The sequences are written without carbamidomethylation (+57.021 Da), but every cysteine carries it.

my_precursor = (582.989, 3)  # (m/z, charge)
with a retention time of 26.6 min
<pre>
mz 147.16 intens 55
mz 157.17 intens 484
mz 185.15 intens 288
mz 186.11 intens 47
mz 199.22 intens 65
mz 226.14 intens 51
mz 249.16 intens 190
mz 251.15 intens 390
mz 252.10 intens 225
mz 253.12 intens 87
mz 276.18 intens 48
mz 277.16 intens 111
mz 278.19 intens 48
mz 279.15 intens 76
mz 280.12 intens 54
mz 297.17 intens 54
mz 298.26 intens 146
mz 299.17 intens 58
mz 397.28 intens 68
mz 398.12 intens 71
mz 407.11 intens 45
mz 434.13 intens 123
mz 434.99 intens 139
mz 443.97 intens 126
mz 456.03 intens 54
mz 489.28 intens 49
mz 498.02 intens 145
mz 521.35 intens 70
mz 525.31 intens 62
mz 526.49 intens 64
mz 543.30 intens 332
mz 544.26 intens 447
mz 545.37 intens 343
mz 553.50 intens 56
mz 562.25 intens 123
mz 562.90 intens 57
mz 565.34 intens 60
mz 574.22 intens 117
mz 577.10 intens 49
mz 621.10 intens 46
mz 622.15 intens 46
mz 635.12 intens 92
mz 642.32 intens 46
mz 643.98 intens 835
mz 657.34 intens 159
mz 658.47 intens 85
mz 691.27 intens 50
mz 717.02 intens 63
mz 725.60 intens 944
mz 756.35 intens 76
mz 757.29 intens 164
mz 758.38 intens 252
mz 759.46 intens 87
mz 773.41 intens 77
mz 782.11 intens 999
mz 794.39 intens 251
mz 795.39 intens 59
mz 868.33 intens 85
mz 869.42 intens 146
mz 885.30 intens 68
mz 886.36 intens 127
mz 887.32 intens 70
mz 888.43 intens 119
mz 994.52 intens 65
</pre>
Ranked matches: {"ALLYYESIHGRPVTK": "99%"}
Mods: none
Calculated monoisotopic mass: 1745.9465 Da
Explained intensity: 48%
Backbone bonds with an ion: 9 of 14
Protein match: Protein FAM13A (FAM13A, O94988)
Residues: 811-825
Measured neutral mass: 1745.945 Da
Stretches of unproven order: A1-L2, S7-I8, R11-T14
Assigned peaks:
| m/z | ion |
|---|---|
| 147.16 | y1 |
| 657.34 | y6 |
| 794.39 | y7 |
| 994.52 | y9 |
| 498.02 | y9 2+ |
| 562.25 | y10 2+ |
| 643.98 | y11 2+ |
| 725.60 | y12 2+ |
| 782.11 | y13 2+ |
| 185.15 | b2 |
| 298.26 | b3 |
| 574.22 | b10 2+ |
| 157.17 | a2 |
| 577.10 | precursor-H2O 3+ |
| 658.47 | y6 isotope |
| 795.39 | y7 isotope |

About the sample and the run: The study's record names Homo sapiens and Human coronavirus OC43. Experimental condition: strain: HEK293; material: cells. The proteins had been digested by trypsin. Spectra were acquired by HCD fragmentation; the instrument was Orbitrap Fusion Lumos. The fragment scans are low resolution (about ±0.5 m/z).